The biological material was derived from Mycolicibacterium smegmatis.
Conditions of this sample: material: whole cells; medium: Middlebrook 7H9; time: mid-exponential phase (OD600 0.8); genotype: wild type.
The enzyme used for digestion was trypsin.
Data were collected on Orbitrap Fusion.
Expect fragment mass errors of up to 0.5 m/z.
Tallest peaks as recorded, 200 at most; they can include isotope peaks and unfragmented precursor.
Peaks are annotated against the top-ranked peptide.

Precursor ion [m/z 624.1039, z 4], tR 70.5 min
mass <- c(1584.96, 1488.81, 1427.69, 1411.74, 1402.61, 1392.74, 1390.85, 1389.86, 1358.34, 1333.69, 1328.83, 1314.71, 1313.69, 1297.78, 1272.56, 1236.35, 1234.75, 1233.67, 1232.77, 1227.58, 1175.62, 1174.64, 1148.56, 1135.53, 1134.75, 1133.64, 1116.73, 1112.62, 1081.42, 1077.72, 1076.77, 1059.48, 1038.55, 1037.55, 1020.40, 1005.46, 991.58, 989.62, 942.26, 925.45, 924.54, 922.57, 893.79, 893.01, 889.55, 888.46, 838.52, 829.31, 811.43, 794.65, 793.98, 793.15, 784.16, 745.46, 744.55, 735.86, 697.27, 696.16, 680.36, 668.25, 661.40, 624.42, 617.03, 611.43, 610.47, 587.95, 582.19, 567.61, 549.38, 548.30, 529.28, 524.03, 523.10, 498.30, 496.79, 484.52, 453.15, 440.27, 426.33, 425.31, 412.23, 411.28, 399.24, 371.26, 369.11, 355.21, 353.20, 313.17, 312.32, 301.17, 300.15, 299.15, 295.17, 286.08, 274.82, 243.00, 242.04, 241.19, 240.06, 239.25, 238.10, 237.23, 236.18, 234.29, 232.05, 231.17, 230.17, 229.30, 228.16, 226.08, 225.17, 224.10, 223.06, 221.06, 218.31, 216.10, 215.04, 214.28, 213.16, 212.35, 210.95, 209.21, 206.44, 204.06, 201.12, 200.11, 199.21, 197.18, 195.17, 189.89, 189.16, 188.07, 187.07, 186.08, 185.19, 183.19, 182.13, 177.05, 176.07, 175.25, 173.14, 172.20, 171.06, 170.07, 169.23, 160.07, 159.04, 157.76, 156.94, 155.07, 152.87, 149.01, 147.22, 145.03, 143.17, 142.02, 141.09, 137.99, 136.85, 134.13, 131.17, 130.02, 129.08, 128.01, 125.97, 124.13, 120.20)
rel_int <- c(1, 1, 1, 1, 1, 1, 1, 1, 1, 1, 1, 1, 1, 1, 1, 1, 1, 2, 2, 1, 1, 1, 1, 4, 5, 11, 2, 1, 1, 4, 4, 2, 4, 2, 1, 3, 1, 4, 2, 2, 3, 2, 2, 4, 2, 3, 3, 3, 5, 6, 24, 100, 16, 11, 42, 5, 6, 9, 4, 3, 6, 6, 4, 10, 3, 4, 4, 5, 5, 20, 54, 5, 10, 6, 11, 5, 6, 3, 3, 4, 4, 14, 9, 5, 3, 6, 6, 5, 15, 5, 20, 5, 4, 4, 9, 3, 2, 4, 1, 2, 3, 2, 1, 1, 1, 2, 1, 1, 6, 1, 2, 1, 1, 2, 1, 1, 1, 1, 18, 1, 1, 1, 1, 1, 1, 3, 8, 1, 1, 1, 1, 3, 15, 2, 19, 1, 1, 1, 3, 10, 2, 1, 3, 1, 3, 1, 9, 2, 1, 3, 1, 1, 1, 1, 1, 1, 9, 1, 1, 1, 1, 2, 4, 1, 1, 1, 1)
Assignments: 159.04 = a2, 175.25 = y1, 187.07 = b2, 274.82 = y4++, 295.17 = y2-NH3, 300.15 = b3, 312.32 = y2, 371.26 = a4, 399.24 = b4, 411.28 = y3, 412.23 = y3 13C, 496.79 = y14+++, 498.30 = b5, 523.10 = y15-H2O+++, 529.28 = y15+++, 548.30 = y4, 549.38 = y4 13C, 611.43 = b6, 661.40 = y5, 696.16 = y13++, 744.55 = y14++, 784.16 = y15-H2O++, 793.15 = y15++, 838.52 = b9, 888.46 = y7, 889.55 = y7 13C, 942.26 = y19++, 989.62 = y8, 1133.64 = y10, 1134.75 = y10 13C, 1232.77 = y11, 1233.67 = y11 13C
Potential peptides:
1) GELVVIVAGAPPGTVGSTNLIHVHR, 99%
Molecular formula: C111H185N33O32; Calculated mass: 2492.3863 Da; Error: +0.1 ppm; Share of listed intensity explained: 55%; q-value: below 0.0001; Neutral mass: 2492.386 Da; Order not fixed by the main ion series: G1-E2, V7-G9, G13-T14, G16-S17, N19-L20